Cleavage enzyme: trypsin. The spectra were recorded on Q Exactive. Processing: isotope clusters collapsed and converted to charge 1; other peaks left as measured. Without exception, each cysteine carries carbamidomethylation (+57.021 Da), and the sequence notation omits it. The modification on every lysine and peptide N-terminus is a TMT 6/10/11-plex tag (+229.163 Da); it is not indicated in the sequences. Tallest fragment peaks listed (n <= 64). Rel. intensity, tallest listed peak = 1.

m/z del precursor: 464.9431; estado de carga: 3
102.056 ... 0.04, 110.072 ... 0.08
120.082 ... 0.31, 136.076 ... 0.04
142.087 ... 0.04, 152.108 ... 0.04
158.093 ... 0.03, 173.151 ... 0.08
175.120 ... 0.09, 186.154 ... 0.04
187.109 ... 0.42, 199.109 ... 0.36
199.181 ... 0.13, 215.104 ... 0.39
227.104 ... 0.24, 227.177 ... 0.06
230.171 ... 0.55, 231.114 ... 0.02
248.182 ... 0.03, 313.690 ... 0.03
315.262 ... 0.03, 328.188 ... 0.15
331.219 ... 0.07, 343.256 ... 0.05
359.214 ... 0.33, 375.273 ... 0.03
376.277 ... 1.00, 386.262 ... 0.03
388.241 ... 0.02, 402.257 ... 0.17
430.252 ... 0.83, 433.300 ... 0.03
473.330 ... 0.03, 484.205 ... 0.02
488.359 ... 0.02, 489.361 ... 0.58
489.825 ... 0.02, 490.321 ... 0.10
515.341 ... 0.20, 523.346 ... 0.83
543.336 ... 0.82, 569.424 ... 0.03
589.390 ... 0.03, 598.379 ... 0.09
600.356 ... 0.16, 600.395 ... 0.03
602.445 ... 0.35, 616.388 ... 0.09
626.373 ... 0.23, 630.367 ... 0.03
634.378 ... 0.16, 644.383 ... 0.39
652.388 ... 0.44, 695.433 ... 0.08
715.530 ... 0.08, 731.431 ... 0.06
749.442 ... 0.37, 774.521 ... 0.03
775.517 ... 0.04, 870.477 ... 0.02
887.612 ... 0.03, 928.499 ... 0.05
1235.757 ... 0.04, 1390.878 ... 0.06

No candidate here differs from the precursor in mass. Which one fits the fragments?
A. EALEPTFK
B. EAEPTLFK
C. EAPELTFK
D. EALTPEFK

Answer: D

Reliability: almost certain, 99%
Fragment ions: {"102.056": "immonium E", "120.082": "immonium F", "199.109": "internal TP", "227.104": "internal PE", "230.171": "intact tag", "331.219": "a1", "359.214": "b1", "376.277": "y1", "402.257": "a2", "430.252": "b2", "515.341": "a3", "523.346": "y2", "543.336": "b3", "616.388": "a4", "626.373": "b4-H2O", "634.378": "y3-H2O", "644.383": "b4", "652.388": "y3", "731.431": "y4-H2O", "749.442": "y4", "870.477": "b6"}